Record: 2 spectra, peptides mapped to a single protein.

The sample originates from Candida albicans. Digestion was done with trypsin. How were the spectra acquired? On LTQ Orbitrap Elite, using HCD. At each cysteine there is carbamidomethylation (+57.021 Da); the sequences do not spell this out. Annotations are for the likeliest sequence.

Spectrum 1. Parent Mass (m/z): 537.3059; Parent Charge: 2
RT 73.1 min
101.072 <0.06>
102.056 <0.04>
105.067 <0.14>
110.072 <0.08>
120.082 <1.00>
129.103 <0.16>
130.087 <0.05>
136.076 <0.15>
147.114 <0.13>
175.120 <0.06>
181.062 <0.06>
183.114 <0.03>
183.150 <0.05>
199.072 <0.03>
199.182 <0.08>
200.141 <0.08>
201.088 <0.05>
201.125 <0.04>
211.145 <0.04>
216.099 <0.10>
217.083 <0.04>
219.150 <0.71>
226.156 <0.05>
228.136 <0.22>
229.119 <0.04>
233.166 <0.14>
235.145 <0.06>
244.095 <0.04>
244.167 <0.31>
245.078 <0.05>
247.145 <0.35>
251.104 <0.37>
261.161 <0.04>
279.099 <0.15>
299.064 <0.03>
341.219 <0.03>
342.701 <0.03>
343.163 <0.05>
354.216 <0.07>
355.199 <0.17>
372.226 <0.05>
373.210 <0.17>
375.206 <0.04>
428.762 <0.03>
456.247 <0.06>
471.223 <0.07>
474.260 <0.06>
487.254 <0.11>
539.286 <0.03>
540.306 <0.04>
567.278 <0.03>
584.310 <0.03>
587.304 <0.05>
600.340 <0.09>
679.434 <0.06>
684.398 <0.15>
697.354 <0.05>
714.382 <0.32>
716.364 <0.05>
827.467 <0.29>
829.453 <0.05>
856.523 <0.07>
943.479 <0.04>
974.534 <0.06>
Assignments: 101.072 imm. Q; 120.082 imm. F; 129.103 y1-H2O; 130.087 y1-NH3; 147.114 y1; 200.141 int. IN-CO; 201.125 int. LD-CO; 216.099 int. DQ-CO; 219.150 a2; 226.156 y2-H2O; 228.136 int. IN; 229.119 int. LD; 233.166 int. FI-CO; 244.095 int. DQ; 244.167 y2; 247.145 b2; 261.161 int. FI; 341.219 int. INL; 343.163 int. NLD; 354.216 y3-H2O; 355.199 y3-NH3; 372.226 y3; 375.206 int. FIN; 456.247 int. INLD; 471.223 int. NLDQ; 487.254 y4; 600.340 y5; 697.354 y6-NH3; 714.382 y6; 827.467 y7; 974.534 y8
Ranked matches:
#1 VFINLDQPK	confident

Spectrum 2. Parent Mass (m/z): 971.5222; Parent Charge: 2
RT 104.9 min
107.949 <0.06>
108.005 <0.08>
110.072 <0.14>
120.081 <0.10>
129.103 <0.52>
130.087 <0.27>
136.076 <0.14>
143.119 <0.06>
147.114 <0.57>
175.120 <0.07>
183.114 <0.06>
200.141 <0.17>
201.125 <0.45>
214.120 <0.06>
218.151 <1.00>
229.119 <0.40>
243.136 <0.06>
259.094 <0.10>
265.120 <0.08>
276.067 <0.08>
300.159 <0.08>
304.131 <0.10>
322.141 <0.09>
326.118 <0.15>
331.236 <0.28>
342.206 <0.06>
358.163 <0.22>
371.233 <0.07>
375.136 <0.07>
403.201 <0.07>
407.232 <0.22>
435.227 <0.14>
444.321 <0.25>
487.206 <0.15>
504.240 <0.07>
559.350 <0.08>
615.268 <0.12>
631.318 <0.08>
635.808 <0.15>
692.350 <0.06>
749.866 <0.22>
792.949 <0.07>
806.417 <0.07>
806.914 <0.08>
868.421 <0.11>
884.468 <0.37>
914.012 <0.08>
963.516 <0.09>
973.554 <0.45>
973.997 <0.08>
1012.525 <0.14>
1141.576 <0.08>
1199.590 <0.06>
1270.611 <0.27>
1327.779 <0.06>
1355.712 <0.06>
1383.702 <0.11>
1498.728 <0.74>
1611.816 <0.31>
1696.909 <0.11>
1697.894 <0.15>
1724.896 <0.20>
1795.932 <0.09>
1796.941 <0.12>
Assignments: 129.103 y1-H2O; 130.087 y1-NH3; 136.076 imm. Y; 147.114 y1; 200.141 y2-H2O; 201.125 a2; 218.151 y2; 229.119 b2; 243.136 int. LE; 259.094 int. EE; 300.159 int. AID; 331.236 y3; 342.206 int. IDL; 358.163 b3; 403.201 int. PYAA; 444.321 y4; 487.206 b4; 559.350 y5; 615.268 b5; 635.808 b11++; 692.350 b12++; 749.866 b13++; 792.949 y14++; 806.417 b14++; 806.914 b14++ iso1; 868.421 b7; 914.012 y16++; 1270.611 b11; 1327.779 y12; 1355.712 a12; 1383.702 b12; 1498.728 b13; 1611.816 b14; 1696.909 y15-NH3; 1724.896 b15; 1795.932 b16; 1796.941 b16 iso1
Ranked matches:
#1 DLEEQPRPYAAIDLIAK	confident

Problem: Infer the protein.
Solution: Zinc finger CHCC-type domain-containing protein (CAALFM_C208650WA, Q59Y38).

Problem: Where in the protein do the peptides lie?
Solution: DLEEQPRPYAAIDLIAK (78-94), VFINLDQPK (124-132).

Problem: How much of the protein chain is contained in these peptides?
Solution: Sequence coverage is 17% (26 of 157 residues).